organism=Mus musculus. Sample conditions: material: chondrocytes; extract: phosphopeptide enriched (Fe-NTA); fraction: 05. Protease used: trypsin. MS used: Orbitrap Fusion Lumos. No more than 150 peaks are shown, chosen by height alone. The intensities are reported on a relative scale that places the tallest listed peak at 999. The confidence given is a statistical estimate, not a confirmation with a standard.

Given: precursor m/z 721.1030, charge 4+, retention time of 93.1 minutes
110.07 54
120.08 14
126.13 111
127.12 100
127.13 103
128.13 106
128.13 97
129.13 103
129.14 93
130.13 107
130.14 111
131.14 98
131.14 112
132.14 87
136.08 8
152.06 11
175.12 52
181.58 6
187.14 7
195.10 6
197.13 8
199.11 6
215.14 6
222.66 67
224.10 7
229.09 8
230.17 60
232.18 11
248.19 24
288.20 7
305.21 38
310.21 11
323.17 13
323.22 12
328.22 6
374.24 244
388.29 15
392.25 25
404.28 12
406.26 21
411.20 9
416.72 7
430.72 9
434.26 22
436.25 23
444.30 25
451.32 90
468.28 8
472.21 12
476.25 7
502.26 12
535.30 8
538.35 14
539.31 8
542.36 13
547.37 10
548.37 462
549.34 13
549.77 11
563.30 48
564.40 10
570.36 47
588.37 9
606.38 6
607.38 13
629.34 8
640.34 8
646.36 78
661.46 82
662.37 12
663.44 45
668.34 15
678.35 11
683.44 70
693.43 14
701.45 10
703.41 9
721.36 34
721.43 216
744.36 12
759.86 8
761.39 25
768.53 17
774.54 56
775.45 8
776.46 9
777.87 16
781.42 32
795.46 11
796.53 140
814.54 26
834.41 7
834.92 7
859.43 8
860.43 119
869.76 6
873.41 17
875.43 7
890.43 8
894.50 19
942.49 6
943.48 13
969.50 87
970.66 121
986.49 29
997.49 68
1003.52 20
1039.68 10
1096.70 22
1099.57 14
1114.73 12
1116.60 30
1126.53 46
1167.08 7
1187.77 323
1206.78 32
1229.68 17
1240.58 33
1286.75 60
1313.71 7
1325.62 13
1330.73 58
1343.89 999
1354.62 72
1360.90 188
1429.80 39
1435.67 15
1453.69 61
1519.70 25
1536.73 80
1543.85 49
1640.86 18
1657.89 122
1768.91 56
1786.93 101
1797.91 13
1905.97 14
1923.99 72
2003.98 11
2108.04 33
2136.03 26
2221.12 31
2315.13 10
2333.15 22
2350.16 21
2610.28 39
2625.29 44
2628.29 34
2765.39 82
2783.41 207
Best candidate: (+304.21)-EEIS(+79.97)DHENNVTILLEDSDLRR
Confidence in the match: confident, 99%
Modified residues: a TMTpro tag on the N-terminus and phosphorylation on S4 | Calculated mass: 2880.3827 Da | Mass error: +0.1 ppm | Cleavages seen: 16 of 20 | From protein: Transcriptional regulator ATRX (Atrx, Q61687) | Position in protein: 623-643 | Precursor neutral mass: 2880.383 Da | Residues the ladder does not order: I3-D5, S17-D18, L19-R20
Fragment ions: 110.07 (imm. H), 126.13 (reporter), 127.12 (reporter), 127.13 (reporter), 128.13 (reporter), 128.13 (reporter), 129.13 (reporter), 129.14 (reporter), 130.13 (reporter), 130.14 (reporter), 131.14 (reporter), 131.14 (reporter), 132.14 (reporter), 175.12 (y1), 222.66 (y3++), 305.21 (intact tag), 310.21 (internal TIL-H2O), 328.22 (internal TIL), 406.26 (a1), 434.26 (b1), 444.30 (y3), 502.26 (y8++), 535.30 (a2), 563.30 (b2), 629.34 (y5-NH3), 646.36 (y5), 744.36 (y6-NH3), 761.39 (y6), 777.87 (b11-H3PO4++), 834.41 (b12-H3PO4++), 860.43 (b5-H3PO4), 873.41 (y7-NH3), 890.43 (y7), 986.49 (y8-NH3), 997.49 (b6-H3PO4), 1003.52 (y8), 1099.57 (y9-NH3), 1116.60 (y9), 1126.53 (b7-H3PO4), 1229.68 (y10), 1240.58 (b8-H3PO4), 1313.71 (y11-NH3), 1330.73 (y11), 1354.62 (b9-H3PO4), 1429.80 (y12), 1453.69 (b10-H3PO4), 1543.85 (y13), 1640.86 (y14-NH3), 1657.89 (y14), 1768.91 (y15-H2O), 1786.93 (y15), 1905.97 (y16-H2O), 1923.99 (y16), 2108.04 (y18-H3PO4), 2221.12 (y19-H3PO4), 2350.16 (y20-H3PO4)